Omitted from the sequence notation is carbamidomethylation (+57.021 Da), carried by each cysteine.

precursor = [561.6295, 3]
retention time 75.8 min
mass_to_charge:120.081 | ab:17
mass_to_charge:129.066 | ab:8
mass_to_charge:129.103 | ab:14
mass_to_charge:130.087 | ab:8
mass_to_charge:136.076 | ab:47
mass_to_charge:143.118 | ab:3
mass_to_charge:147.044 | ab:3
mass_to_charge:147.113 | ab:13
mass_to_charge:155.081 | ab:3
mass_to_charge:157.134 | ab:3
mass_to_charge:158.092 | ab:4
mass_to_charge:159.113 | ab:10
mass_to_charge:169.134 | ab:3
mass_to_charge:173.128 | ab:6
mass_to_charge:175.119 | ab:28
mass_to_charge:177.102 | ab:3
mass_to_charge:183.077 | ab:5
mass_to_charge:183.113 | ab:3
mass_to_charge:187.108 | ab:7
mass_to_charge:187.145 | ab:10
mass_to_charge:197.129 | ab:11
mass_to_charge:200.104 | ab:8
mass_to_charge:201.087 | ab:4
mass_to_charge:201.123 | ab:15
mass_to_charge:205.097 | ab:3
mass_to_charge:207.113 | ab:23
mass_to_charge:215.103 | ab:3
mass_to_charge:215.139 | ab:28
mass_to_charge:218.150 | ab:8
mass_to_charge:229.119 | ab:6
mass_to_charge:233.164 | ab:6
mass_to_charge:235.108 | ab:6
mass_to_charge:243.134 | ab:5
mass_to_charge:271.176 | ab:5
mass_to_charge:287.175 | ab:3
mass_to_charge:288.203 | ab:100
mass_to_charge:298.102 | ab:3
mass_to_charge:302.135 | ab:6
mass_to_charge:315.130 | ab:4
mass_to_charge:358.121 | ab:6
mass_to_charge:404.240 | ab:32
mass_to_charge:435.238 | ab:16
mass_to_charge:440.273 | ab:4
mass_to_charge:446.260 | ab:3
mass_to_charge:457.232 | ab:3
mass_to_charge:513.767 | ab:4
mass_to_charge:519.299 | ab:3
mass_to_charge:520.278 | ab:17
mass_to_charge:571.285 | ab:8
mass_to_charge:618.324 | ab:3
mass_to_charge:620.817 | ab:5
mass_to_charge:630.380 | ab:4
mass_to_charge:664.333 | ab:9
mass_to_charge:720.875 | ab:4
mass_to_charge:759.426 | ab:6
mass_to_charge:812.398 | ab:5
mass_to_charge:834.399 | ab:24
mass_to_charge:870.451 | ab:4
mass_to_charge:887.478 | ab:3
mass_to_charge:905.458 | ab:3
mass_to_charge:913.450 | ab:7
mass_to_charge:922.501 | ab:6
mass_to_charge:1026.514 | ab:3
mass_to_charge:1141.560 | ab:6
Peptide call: EILSVDLTNEEHRK
Estimated confidence: very strong
Next best: -
Modified residues: none | Chemical formula: C71H119N21O26 | Calculated monoisotopic mass: 1681.8635 Da | Mass error: +1.9 ppm | Matched intensity: 20% | Backbone bonds with an ion: 9 of 13 | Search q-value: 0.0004 | Measured neutral mass: 1681.867 Da
Peak identities:
mass_to_charge:120.081 | ab:17 | ion:?
mass_to_charge:129.066 | ab:8 | ion:?
mass_to_charge:129.103 | ab:14 | ion:y1-H2O
mass_to_charge:130.087 | ab:8 | ion:y1-NH3
mass_to_charge:136.076 | ab:47 | ion:?
mass_to_charge:143.118 | ab:3 | ion:?
mass_to_charge:147.044 | ab:3 | ion:?
mass_to_charge:147.113 | ab:13 | ion:y1
mass_to_charge:155.081 | ab:3 | ion:?
mass_to_charge:157.134 | ab:3 | ion:?
mass_to_charge:158.092 | ab:4 | ion:?
mass_to_charge:159.113 | ab:10 | ion:?
mass_to_charge:169.134 | ab:3 | ion:?
mass_to_charge:173.128 | ab:6 | ion:?
mass_to_charge:175.119 | ab:28 | ion:?
mass_to_charge:177.102 | ab:3 | ion:?
mass_to_charge:183.077 | ab:5 | ion:?
mass_to_charge:183.113 | ab:3 | ion:?
mass_to_charge:187.108 | ab:7 | ion:?
mass_to_charge:187.145 | ab:10 | ion:?
mass_to_charge:197.129 | ab:11 | ion:?
mass_to_charge:200.104 | ab:8 | ion:?
mass_to_charge:201.087 | ab:4 | ion:?
mass_to_charge:201.123 | ab:15 | ion:?
mass_to_charge:205.097 | ab:3 | ion:?
mass_to_charge:207.113 | ab:23 | ion:?
mass_to_charge:215.103 | ab:3 | ion:?
mass_to_charge:215.139 | ab:28 | ion:a2
mass_to_charge:218.150 | ab:8 | ion:?
mass_to_charge:229.119 | ab:6 | ion:?
mass_to_charge:233.164 | ab:6 | ion:?
mass_to_charge:235.108 | ab:6 | ion:?
mass_to_charge:243.134 | ab:5 | ion:b2
mass_to_charge:271.176 | ab:5 | ion:?
mass_to_charge:287.175 | ab:3 | ion:?
mass_to_charge:288.203 | ab:100 | ion:?
mass_to_charge:298.102 | ab:3 | ion:?
mass_to_charge:302.135 | ab:6 | ion:?
mass_to_charge:315.130 | ab:4 | ion:?
mass_to_charge:358.121 | ab:6 | ion:?
mass_to_charge:404.240 | ab:32 | ion:?
mass_to_charge:435.238 | ab:16 | ion:?
mass_to_charge:440.273 | ab:4 | ion:y3
mass_to_charge:446.260 | ab:3 | ion:?
mass_to_charge:457.232 | ab:3 | ion:y7²⁺
mass_to_charge:513.767 | ab:4 | ion:y8²⁺
mass_to_charge:519.299 | ab:3 | ion:?
mass_to_charge:520.278 | ab:17 | ion:?
mass_to_charge:571.285 | ab:8 | ion:y9²⁺
mass_to_charge:618.324 | ab:3 | ion:?
mass_to_charge:620.817 | ab:5 | ion:y10²⁺
mass_to_charge:630.380 | ab:4 | ion:?
mass_to_charge:664.333 | ab:9 | ion:y11²⁺
mass_to_charge:720.875 | ab:4 | ion:y12²⁺
mass_to_charge:759.426 | ab:6 | ion:?
mass_to_charge:812.398 | ab:5 | ion:y6
mass_to_charge:834.399 | ab:24 | ion:?
mass_to_charge:870.451 | ab:4 | ion:?
mass_to_charge:887.478 | ab:3 | ion:?
mass_to_charge:905.458 | ab:3 | ion:?
mass_to_charge:913.450 | ab:7 | ion:y7
mass_to_charge:922.501 | ab:6 | ion:?
mass_to_charge:1026.514 | ab:3 | ion:?
mass_to_charge:1141.560 | ab:6 | ion:y9

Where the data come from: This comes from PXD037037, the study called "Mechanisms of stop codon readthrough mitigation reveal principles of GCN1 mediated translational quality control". Organisms in this study: Caenorhabditis elegans and Homo sapiens. Cleaved with trypsin. Note that the data were acquired on Q Exactive HF with HCD fragmentation.